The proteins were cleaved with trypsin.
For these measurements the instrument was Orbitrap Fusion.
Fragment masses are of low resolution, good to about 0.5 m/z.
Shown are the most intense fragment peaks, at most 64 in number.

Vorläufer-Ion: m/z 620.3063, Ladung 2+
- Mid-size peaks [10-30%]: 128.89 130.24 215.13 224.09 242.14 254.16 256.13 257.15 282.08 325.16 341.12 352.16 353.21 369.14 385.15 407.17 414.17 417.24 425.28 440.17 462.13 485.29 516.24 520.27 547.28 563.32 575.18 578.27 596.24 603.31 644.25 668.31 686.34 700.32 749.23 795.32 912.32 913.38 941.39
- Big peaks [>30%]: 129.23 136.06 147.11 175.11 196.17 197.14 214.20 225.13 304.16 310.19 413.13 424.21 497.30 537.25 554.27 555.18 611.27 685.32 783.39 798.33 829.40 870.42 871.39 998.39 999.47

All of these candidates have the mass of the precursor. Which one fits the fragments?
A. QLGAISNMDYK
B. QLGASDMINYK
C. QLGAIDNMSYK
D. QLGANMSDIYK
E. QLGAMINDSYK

(B)
Totals of matched b and y ions: 7 for A, 10 for B, 6 for C, 6 for D and 6 for E.

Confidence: 0.99
Assigned peaks: Imm-Y 136.06, y1 147.11, a2 214.20, b2-H2O 224.09, b2-NH3 225.13, b2 242.14, b3-NH3 282.08, y2 310.19, b4-H2O 352.16, y3-NH3 407.17, y3 424.21, y3 iso1 425.28, b5-NH3 440.17, y4-NH3 520.27, y4 537.25, b6-H2O 554.27, prec-H2O^2 611.27, y5 668.31, b7-H2O 685.32, y6 783.39, b8-H2O 798.33, y7 870.42, y7 iso1 871.39, y8 941.39, y9 998.39, y9 iso1 999.47